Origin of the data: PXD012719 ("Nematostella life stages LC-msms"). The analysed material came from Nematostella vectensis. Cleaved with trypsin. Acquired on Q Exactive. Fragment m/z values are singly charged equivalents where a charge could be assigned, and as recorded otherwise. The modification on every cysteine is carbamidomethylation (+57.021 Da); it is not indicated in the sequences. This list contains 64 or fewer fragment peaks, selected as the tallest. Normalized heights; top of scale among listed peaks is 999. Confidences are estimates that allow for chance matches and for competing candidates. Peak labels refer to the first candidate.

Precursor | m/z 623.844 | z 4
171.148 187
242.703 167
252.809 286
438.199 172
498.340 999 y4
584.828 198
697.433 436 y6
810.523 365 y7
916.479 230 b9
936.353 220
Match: IGIAYEAPTLASGFGAYLAQPLLR, low, 60%
Observed mass: 2491.347 Da